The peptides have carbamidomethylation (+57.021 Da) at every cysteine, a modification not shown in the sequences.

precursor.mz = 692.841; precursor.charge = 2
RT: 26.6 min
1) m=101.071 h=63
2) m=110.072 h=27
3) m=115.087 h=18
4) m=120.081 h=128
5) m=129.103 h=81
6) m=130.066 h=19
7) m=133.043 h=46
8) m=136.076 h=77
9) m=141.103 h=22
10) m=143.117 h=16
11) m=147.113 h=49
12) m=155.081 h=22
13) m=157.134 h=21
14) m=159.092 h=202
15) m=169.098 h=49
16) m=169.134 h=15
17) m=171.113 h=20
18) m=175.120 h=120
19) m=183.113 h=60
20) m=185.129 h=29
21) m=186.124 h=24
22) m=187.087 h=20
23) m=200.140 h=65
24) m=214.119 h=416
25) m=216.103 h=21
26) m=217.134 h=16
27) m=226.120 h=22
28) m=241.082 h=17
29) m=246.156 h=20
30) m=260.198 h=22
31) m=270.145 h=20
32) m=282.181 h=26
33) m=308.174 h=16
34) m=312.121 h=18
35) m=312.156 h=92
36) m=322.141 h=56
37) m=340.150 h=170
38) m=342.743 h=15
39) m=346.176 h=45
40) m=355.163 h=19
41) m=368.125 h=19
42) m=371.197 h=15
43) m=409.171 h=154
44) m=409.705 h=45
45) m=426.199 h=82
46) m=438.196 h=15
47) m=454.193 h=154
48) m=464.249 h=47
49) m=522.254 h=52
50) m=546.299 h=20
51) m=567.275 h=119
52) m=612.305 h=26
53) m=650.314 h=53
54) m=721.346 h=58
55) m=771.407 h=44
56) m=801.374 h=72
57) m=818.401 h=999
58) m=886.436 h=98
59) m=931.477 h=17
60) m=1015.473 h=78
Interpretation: (-17.03)-QEVNIPAGETSTR, probability 0.99
Modifications: cyclisation to pyroglutamate on the N-terminus
Elemental formula: C57H93N17O23
Calculated monoisotopic mass: 1383.6630 Da
Matched intensity: 64%
Protein match: Collagen alpha-1(VII) chain (Col7a1, Q63870)
Observed mass: 1383.667 Da
Residues the ladder does not order: Q1-E2, G8-E9, T10-T12
Assignments: y(8) at 818.401, internal VN at 214.119, b(3) at 340.150, b(4) at 454.193, y(1) at 175.120, b(5) at 567.275, a(3) at 312.156, a(4) at 426.199, y(8)-NH3 at 801.374, imm(Q) at 101.071, y(7) at 721.346, b(3)-H2O at 322.141, y(6) at 650.314, internal PA at 169.098, y(4) at 464.249, y(3)-NH3 at 346.176, y(8)^2 at 409.705, internal IPA at 282.181, internal VN-CO at 186.124, internal PAG at 226.120, internal PA-CO at 141.103, internal PAGE at 355.163, b(2) at 241.082, y(9) at 931.477

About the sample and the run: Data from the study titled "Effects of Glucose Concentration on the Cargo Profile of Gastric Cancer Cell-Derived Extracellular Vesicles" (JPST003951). organism=Mus musculus. Sample details: strain: GAN-KP gastric cancer cells; material: extracellular vesicles from conditioned medium. Cleavage enzyme: trypsin. Instrument | Q Exactive.